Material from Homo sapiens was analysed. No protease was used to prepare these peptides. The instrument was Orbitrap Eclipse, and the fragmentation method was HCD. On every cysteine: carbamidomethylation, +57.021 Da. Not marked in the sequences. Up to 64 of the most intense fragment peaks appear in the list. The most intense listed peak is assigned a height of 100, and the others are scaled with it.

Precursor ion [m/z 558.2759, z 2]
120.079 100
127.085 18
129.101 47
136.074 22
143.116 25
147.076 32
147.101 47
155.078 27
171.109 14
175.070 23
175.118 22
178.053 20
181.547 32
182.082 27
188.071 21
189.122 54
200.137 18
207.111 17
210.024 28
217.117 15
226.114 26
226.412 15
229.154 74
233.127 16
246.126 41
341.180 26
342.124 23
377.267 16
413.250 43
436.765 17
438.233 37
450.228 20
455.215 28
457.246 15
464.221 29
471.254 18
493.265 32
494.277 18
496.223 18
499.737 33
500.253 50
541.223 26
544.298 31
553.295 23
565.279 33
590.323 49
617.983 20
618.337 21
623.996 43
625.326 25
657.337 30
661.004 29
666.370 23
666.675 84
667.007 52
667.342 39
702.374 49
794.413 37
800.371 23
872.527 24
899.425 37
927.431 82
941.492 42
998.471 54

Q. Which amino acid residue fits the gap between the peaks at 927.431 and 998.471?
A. That is a gap of 71.040, so it matches alanine (A) (residue mass 71.037).

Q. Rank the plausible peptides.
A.
1. SSFSRFSQAV | 95%

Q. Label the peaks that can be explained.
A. 120.079 is immonium F, 147.076 is a2, 175.070 is b2, 189.122 is y2, 455.215 is b8-H2O++, 464.221 is b8++, 471.254 is y8++, 499.737 is b9++, 565.279 is b5, 794.413 is y7, 927.431 is b8, 941.492 is y8, 998.471 is b9

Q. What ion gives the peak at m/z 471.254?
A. Identity of m/z 471.254: y8++ - the last 8 residues (FSRFSQAV), charge 2+.

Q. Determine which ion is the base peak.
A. m/z 120.079 is assigned as immonium F, that is, the immonium ion of phenylalanine.